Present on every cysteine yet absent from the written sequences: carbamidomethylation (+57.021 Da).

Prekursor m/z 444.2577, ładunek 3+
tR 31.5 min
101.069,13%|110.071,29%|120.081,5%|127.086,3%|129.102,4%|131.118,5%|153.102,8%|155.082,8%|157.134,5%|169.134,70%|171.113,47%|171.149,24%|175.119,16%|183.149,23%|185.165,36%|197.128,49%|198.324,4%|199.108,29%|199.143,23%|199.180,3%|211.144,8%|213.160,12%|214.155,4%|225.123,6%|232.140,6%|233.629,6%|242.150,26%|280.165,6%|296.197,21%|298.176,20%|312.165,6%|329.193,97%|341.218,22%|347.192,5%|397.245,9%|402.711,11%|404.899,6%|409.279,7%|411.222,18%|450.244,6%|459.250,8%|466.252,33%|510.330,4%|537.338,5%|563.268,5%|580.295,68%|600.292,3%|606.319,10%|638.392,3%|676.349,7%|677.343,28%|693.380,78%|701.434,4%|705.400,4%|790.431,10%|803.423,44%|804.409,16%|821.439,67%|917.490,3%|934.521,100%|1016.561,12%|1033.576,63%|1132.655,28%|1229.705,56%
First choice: TPVVIQINHPGR
Probability: 0.99
Theoretical neutral mass: 1329.7517 Da; Bond coverage: 11 of 11; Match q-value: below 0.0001; Protein: NADH:flavin oxidoreductase/NADH oxidase N-terminal domain-containing protein (SMACR_05119, A0A8S8ZSU6); Species: Sordaria macrospora; Observed mass: 1329.751 Da; Residues the ladder does not order: none
Matched peaks: 101.069 imm. Q, 110.071 imm. H, 127.086 int PG-CO, 155.082 int PG, 169.134 int PV-CO, 171.113 a2, 171.149 int VV-CO, 175.119 y1, 185.165 int VI-CO, 197.128 int PV, 199.108 b2, 199.143 int VV, 213.160 int VI, 214.155 int IQ-CO, 232.140 y2, 233.629 y4++, 242.150 int IQ, 280.165 b3-H2O, 296.197 int PVV, 298.176 b3, 312.165 y3-NH3, 329.193 y3, 341.218 int VIQ, 347.192 y6++, 397.245 b4, 402.711 y7-NH3++, 409.279 int PVVI, 411.222 y7++, 459.250 y8-NH3++, 466.252 y4, 510.330 b5, 537.338 int PVVIQ, 563.268 y5-NH3, 580.295 y5, 638.392 b6, 676.349 y6-NH3, 693.380 y6, 804.409 y7-NH3, 821.439 y7, 917.490 y8-NH3, 934.521 y8, 1016.561 y9-NH3, 1033.576 y9, 1132.655 y10, 1229.705 y11

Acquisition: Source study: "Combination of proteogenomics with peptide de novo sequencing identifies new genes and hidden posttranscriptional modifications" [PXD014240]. Species of origin: Sordaria macrospora. Recorded for this sample: strain: R19027 (wild type); genotype: wild type; genome: PRJNA391581; material: mycelium; time: 7 days; medium: BMM liquid medium; method: trypsin digestion, pH 8. Proteolytic enzyme: trypsin.